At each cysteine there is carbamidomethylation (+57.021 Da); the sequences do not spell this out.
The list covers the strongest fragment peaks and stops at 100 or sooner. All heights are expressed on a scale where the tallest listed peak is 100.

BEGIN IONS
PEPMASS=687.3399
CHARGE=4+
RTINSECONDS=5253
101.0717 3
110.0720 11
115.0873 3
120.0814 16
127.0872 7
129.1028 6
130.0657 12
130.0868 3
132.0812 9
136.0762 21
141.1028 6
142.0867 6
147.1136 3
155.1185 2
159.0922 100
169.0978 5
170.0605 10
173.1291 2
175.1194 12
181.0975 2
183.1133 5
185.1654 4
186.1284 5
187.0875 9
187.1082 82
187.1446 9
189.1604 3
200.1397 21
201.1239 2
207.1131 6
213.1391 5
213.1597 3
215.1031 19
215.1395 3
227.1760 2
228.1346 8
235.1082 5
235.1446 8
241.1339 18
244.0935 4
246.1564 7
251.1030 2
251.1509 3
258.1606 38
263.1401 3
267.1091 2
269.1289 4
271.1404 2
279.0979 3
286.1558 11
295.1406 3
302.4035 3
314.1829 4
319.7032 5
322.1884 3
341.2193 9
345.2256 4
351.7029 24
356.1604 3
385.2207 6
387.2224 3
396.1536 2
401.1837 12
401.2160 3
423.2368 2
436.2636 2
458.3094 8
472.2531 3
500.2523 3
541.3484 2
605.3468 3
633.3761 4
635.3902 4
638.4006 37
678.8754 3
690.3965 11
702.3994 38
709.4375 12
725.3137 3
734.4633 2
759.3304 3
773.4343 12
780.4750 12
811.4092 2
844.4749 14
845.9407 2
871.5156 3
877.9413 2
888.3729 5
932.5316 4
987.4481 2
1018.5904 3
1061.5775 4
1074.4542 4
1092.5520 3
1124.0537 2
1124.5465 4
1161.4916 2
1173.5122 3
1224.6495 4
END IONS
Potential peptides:
- DVWVYDTLHEEWSK[+114.0429]AAPM[+15.9949]LVAR, almost certain, 99%
Share of listed intensity explained: 67% | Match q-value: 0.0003 | Measured neutral mass: 2745.330 Da
Peak annotations: Imm-H 110.0720, Imm-Y 136.0762, internal AP-CO 141.1028, Imm-W 159.0922, internal AP 169.0978, y1 175.1194, internal LV-CO 185.1654, a2 187.1082, internal TL-CO 187.1446, internal LV 213.1597, b2 215.1031, internal TL 215.1395, internal VY-CO 235.1446, y2 246.1564, internal YD-CO 251.1030, internal LH 251.1509, internal VW-CO 258.1606, internal VY 263.1401, internal HE 267.1091, internal YD 279.0979, internal VW 286.1558, internal K[+114.0429]A 314.1829, y6-CH4SO++ 319.7032, y3 345.2256, y6++ 351.7029, internal K[+114.0429]AA 385.2207, y7++ 387.2224, internal HEE 396.1536, b3 401.1837, internal SK[+114.0429]A 401.2160, y4 458.3094, internal SK[+114.0429]AA 472.2531, b4 500.2523, y5-CH4SO 541.3484, y5 605.3468, y6-CH4SO 638.4006, y6 702.3994, y7-CH4SO 709.4375, y7 773.4343, y8-CH4SO 780.4750, y8 844.4749, y14-CH4SO++ 845.9407, y14++ 877.9413, y18++ 1124.0537, y18++ isotope 1124.5465

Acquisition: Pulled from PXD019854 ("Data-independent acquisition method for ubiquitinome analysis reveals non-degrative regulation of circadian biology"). Species of origin: Homo sapiens. Recorded for this sample: strain: U2OS; material: cells; treatment: MG132 (proteasome inhibitor); dose: 10 µM; time: 4 h; medium: DMEM with 10% fetal bovine serum; extract: diGly (K-ε-GG) antibody enrichment; fraction: pool P2. Protease used: trypsin. Precursors were fragmented using HCD; instrument: Q Exactive.